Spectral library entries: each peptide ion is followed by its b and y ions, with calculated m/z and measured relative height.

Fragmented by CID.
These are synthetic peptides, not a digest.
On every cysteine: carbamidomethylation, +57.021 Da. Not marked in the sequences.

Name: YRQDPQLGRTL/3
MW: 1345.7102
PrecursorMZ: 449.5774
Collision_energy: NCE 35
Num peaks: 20
233.1496 5 y2
280.1818 17 y5++
282.1323 14 b4++
320.1717 5 b2
330.6586 11 b5++
389.2507 3 y3
392.7374 100 y7++
394.6879 85 b6++
446.2722 9 y4
479.7407 2 b8++
514.2802 2 y9++
557.7913 3 b9++
559.3562 76 y5
563.2573 87 b4
592.3307 2 y10++
608.3151 6 b10++
660.3100 2 b5
687.4148 3 y6
784.4676 1 y7
788.3686 14 b6

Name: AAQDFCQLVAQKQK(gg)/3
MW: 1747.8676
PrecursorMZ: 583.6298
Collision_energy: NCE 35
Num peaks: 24
261.1557 6 y1
271.1401 3 b3
323.1876 2 y4++
358.7061 9 y5++
386.1670 3 b4
389.2143 2 y2
408.2403 7 y6++
464.7823 3 y7++
517.3093 23 y3
528.8116 4 y8++
533.2354 4 b5
608.8270 13 y9++
645.3679 13 y4
682.3612 12 y10++
693.2661 1 b6
716.4050 31 y5
739.8746 54 y11++
744.8668 2 b13++
803.9039 100 y12++
815.4734 8 y6
821.3246 7 b7
839.4225 3 y13++
934.4088 11 b8
1033.4772 3 b9

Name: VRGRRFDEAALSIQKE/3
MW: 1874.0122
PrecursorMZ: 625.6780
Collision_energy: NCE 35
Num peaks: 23
259.1526 1 y4++
276.1554 7 y2
313.1983 4 b3
386.7381 3 b6++
404.2140 1 y3
444.2516 25 b7++
469.2994 2 b4
508.7729 2 b8++
517.2980 1 y4
544.2914 2 b9++
552.2826 3 y10++
579.8100 4 b10++
604.3301 6 y5
636.3520 5 b11++
679.8680 3 b12++
703.8674 1 y12++
736.4100 29 b13++
800.4393 100 b14++
810.4286 2 y14++
859.4883 2 y8
864.4868 11 b15++
887.4958 2 b7
988.5309 7 y9

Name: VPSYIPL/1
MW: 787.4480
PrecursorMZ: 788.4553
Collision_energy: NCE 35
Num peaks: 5
342.2387 1 y3
447.2238 9 b4
560.3079 100 b5
657.3607 2 b6
689.3868 4 y6

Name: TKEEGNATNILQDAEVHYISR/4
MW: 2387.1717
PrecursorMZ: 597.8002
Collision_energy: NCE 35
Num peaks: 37
230.1499 2 b2
365.6719 1 b7++
387.7165 4 y6++
406.5352 5 y10+++
416.1958 4 b8++
444.2299 13 y11+++
452.2378 2 y7++
473.2173 8 b9++
481.9245 7 y12+++
488.2351 9 b4
519.9388 4 y13+++
529.7593 16 b10++
538.2984 5 y4
545.2566 21 b5
553.6214 7 y14+++
577.3004 20 y15+++
586.3013 14 b11++
609.2991 39 y10++
615.3148 1 y16+++
650.3306 4 b12++
659.2995 3 b6
665.8411 100 y11++
671.9886 2 b18+++
675.3573 6 y5
707.8441 4 b13++
720.3503 3 y19+++
722.3832 19 y12++
730.3366 4 b7
743.3626 1 b14++
763.0486 1 y20+++
774.4257 3 y6
779.4046 31 y13++
829.9285 8 y14++
831.3843 6 b8
945.4272 5 b9
974.5054 1 y8
1058.5112 4 b10